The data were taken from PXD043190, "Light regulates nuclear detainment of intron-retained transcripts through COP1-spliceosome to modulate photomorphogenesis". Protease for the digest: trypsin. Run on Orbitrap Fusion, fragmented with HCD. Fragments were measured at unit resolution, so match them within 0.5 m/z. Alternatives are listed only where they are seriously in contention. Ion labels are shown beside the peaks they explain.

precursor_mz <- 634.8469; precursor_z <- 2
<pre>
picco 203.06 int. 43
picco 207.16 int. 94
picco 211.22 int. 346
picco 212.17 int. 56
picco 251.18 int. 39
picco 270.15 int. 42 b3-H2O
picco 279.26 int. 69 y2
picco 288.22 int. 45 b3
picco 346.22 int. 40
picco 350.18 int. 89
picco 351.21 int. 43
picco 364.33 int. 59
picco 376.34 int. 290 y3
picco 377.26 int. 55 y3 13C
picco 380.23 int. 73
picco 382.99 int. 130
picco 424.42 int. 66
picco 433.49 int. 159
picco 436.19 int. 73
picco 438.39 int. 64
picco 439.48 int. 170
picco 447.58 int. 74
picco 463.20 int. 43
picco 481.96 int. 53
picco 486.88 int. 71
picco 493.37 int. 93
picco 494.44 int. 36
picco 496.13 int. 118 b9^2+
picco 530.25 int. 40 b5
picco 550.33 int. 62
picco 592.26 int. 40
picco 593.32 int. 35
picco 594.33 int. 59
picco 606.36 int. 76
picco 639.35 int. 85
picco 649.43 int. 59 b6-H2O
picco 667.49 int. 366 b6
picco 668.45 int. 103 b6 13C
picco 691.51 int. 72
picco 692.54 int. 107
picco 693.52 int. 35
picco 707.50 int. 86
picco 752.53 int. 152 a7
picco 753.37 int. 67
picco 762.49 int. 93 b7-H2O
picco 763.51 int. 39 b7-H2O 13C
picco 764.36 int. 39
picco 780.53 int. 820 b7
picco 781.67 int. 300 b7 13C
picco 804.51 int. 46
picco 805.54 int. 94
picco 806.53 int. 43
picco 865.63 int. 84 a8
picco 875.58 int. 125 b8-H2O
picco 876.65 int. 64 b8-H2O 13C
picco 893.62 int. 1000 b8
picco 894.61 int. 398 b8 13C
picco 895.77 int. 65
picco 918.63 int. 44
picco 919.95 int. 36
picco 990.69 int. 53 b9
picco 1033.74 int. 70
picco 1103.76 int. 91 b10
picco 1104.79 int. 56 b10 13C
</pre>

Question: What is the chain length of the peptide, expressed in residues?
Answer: Its length is 11 residues.

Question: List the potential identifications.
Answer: DATIEHLLPIF
Probability: 99%

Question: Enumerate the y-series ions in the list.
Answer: y2 and y3.